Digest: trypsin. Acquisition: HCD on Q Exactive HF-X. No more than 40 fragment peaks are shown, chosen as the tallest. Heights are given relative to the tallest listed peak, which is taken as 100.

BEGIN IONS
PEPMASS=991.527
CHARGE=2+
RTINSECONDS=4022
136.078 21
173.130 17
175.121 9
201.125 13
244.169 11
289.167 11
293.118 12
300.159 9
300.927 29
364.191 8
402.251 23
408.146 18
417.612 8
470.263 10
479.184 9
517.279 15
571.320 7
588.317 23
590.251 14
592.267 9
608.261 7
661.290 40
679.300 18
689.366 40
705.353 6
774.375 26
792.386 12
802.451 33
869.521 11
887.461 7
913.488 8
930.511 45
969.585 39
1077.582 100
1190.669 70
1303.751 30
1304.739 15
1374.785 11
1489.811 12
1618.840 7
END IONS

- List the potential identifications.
  SIYEDALLFQLTADLNR
Chance of being right: 99%

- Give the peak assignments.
  - y1, 175.121
- y2, 289.167
- y3, 402.251
- y4, 517.279
- y5, 588.317
- y6, 689.366
- y7, 802.451
- y8, 930.511
- y9, 1077.582
- y10, 1190.669
- y11, 1303.751
- y12, 1374.785
- y13, 1489.811
- b2, 201.125
- b3, 364.191
- b5, 608.261
- b6, 679.300
- b7, 792.386
- y8-NH3, 913.488
- b5-H2O, 590.251
- b6-H2O, 661.290
- b7-H2O, 774.375
- b8-H2O, 887.461
- a2, 173.130
- int. YE, 293.118
- int. DAL, 300.159
- int. YED, 408.146
- int. YEDA, 479.184
- imm(Y), 136.078

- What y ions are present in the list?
  y1, y2, y3, y4, y5, y6, y7, y8, y9, y10, y11, y12 and y13.

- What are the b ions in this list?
  b2, b3, b5, b6 and b7.

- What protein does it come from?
  Deoxynucleoside kinase (KII88_08805, A0AB35G183, Leuconostoc gelidum), residues 79 to 95; the same sequence is also encoded elsewhere (other genes: 1).

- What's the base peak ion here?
  The peak at m/z 1077.582 belongs to y9, i.e. the last 9 residues (FQLTADLNR), charge 1+.